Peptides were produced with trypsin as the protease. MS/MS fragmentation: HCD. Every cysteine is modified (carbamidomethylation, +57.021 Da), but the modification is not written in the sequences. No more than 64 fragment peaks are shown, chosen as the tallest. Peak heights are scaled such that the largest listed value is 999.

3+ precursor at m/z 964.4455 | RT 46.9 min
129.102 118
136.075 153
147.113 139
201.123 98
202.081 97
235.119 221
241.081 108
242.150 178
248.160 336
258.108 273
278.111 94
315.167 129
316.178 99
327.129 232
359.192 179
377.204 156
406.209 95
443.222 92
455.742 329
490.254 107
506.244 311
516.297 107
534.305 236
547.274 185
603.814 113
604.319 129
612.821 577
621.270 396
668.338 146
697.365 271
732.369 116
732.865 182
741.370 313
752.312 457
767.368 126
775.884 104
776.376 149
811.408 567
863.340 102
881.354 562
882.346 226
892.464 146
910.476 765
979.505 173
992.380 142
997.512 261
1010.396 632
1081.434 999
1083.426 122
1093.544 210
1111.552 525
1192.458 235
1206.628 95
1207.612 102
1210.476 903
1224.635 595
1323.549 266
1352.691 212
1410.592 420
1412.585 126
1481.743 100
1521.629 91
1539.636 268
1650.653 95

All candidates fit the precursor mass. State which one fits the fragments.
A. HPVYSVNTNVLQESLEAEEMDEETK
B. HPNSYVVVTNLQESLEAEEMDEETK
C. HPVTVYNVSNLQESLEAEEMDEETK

The peptide is HPVTVYNVSNLQESLEAEEMDEETK (C).

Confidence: almost certain, 99%
Marked peaks: y1-H2O at 129.102, immonium Y at 136.075, y1 at 147.113, int(VT) at 201.123, int(SN) at 202.081, b2 at 235.119, int(LQ) at 242.150, y2 at 248.160, int(QE) at 258.108, int(YN) at 278.111, int(SNL) at 315.167, b3-H2O at 316.178, y3-H2O at 359.192, y3 at 377.204, b7²⁺ at 406.209, int(SNLQ) at 443.222, b8²⁺ at 455.742, b9-H2O²⁺ at 490.254, y4 at 506.244, b5-H2O at 516.297, b5 at 534.305, b10-H2O²⁺ at 547.274, b11-H2O²⁺ at 603.814, b11-H2O²⁺ iso1 at 604.319, b11²⁺ at 612.821, y5 at 621.270, b12-NH3²⁺ at 668.338, b6 at 697.365, b13-H2O²⁺ at 732.369, b13-NH3²⁺ at 732.865, b13²⁺ at 741.370, y6 at 752.312, b14-H2O²⁺ at 775.884, b14-NH3²⁺ at 776.376, b7 at 811.408, y7-H2O at 863.340, y7 at 881.354, b8-H2O at 892.464, b8 at 910.476, b9-H2O at 979.505, y8-H2O at 992.380, b9 at 997.512, y8 at 1010.396, y9 at 1081.434, b10-H2O at 1093.544, b10 at 1111.552, y10-H2O at 1192.458, b11-H2O at 1206.628, b11-NH3 at 1207.612, y10 at 1210.476, b11 at 1224.635, y11 at 1323.549, b12 at 1352.691, y12 at 1410.592, b13 at 1481.743, y13-H2O at 1521.629, y13 at 1539.636, y14-NH3 at 1650.653